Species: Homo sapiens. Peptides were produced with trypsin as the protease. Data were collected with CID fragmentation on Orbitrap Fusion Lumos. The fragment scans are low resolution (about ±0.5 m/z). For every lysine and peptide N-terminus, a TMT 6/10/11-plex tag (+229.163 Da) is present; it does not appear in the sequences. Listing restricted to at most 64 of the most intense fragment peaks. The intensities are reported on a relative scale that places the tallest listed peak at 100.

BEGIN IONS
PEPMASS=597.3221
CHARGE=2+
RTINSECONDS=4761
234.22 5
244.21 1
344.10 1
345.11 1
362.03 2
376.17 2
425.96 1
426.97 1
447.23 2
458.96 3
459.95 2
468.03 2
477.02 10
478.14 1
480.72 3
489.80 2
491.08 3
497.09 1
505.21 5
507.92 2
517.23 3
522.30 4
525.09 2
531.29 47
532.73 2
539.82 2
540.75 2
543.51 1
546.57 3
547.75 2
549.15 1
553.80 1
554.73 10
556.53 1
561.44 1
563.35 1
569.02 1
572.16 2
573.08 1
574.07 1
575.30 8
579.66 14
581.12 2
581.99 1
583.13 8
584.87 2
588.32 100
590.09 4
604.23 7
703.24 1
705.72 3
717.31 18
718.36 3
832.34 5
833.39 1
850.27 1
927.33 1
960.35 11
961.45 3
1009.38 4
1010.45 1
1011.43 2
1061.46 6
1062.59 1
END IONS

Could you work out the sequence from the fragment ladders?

The 2+ precursor ion, m/z 597.3221, has neutral mass 1192.630 Da.

y ladder from the C-terminus, baseline water + proton = 19.018:
y? 362.03: +343.01 = a gap (residues unknown)
y? 477.02: +114.99 = D
y? 590.09: +113.07 = L/I
What is left from the last y ion to MH+: 603.55 = a gap (residues unknown)

The b series goes from the N-terminus, and its starting value is a proton (1.007):
b2 491.08: +490.07 = a gap (could be F + N, or M(+15.99) + N, after taking off the terminal +229.16, in either order)
b3 604.23: +113.15 = L/I
b4 717.31: +113.08 = L/I
b6 960.35: +243.04 = a gap (could be D + Q, or E + N, or G + W, or R + S, in either order)
b7 1061.46: +101.11 = T
MH+ - H2O - last b ion: 114.17 = N

b 960.35 plus y 362.03 differs from the neutral mass plus two protons by 127.74 = Q

Reading, N- to C-terminus: [490.07]LLDQTN (unresolved stretches are given as masses). Leu and Ile weigh the same, so both are written L.

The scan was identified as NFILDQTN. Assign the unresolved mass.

490.07: [+229.1629]-NF, 490.274 by calculation
The whole peptide comes to 1192.629 Da, against 1192.630 measured.

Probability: 99%
Peak annotations: 362.03: y3, 477.02: y4, 590.09: y5, 491.08: b2, 604.23: b3, 717.31: b4, 960.35: b6, 1061.46: b7, 458.96: y4-H2O, 572.16: y5-H2O, 588.32: parent-H2O^2+, 478.14: y4 M+1, 718.36: b4 M+1, 961.45: b6 M+1, 1062.59: b7 M+1